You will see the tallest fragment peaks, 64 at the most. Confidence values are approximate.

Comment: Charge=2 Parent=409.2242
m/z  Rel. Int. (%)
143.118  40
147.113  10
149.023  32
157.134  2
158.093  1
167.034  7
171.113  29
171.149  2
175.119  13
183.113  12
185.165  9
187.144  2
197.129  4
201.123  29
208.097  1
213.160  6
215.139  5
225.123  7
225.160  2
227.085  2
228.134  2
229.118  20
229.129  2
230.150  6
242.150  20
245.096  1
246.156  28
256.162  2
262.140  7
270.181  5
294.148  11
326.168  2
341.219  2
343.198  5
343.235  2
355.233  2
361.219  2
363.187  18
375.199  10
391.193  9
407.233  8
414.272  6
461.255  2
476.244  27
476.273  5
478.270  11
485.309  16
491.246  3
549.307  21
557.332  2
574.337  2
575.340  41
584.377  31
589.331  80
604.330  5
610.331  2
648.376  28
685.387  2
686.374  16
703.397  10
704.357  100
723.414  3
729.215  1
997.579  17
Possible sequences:
1. IDLTEAR (weak, 50%)
2. LDLTEAR (weak, 50%)
Mass alone cannot separate the I and L versions.
Measured neutral mass: 816.434 Da
Annotation (first sequence): 158.093 y1-NH3; 175.119 y1; 201.123 a2; 229.118 b2; 229.129 y2-NH3; 246.156 y2; 375.199 y3; 476.244 y4; 589.331 y5; 704.357 y6

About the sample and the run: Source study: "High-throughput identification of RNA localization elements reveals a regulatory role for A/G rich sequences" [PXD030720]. In terms of species, the sample is from Mus musculus. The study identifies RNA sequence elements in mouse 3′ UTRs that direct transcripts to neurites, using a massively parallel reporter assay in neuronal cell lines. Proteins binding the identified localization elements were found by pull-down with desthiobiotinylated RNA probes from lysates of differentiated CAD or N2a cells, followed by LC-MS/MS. The sample: material: RNA pull-down eluate from differentiated neuronal cell lysate; extract: desthiobiotinylated RNA affinity purification. Digested with trypsin. For these measurements the instrument was Q Exactive HF. The peak lists were processed by MaxQuant, which moves fragments of known charge to their 1+ m/z.